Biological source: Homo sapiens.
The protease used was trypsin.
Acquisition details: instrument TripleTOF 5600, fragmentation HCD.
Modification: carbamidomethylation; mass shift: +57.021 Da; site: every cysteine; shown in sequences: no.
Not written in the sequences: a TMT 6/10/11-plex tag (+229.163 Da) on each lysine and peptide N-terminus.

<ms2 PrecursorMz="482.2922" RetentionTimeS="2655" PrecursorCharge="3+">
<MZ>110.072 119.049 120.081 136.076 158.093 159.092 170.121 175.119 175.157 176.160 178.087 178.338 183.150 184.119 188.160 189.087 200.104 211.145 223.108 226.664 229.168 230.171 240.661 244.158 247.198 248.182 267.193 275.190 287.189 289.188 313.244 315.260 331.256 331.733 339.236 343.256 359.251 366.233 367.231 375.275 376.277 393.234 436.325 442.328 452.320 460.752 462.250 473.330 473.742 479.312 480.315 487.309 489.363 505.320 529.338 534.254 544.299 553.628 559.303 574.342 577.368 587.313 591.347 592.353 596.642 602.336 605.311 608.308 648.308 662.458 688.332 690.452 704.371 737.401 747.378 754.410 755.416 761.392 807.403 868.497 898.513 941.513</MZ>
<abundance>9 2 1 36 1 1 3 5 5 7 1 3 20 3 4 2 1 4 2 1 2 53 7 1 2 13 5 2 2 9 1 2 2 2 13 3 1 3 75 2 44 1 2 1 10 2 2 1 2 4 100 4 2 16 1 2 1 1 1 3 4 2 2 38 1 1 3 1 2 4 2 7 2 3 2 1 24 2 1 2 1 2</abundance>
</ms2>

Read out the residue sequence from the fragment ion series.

The precursor's neutral mass is 1443.855 Da, given m/z 482.2922 and charge 3+.

Series: y; read from: C-terminus; start: water plus a proton (19.018):
y1 376.277: +357.259 = K(+229.16)
y2 505.320: +129.043 = E
y3 592.353: +87.033 = S
y4 755.416: +163.063 = Y
y5 868.497: +113.081 = L/I
Remainder from the last y ion to MH+: 576.37 = a gap, left open

Beginning at a proton (1.007), read the b ions from the N-terminus:
b1 367.231: +366.224 = H with the terminal +229.16
b2 480.315: +113.084 = L/I
b3 577.368: +97.053 = P
b4 690.452: +113.084 = L/I

For the matched peptide, HLPIYSEK, the calculated mass is 1443.849 Da. The mass differences alone cannot distinguish L from I.

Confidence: 0.99
Peak annotations:
  110.072 imm. H
  136.076 imm. Y
  183.150 int LP-CO
  184.119 b1(2+)
  211.145 int LP
  230.171 whole tag
  240.661 b2(2+)
  244.158 y2-H2O(2+)
  289.188 b3(2+)
  339.236 a1
  359.251 y1-NH3
  367.231 b1
  376.277 y1
  452.320 a2
  480.315 b2
  487.309 y2-H2O
  505.320 y2
  574.342 y3-H2O
  577.368 b3
  592.353 y3
  662.458 a4
  690.452 b4
  737.401 y4-H2O
  755.416 y4
  868.497 y5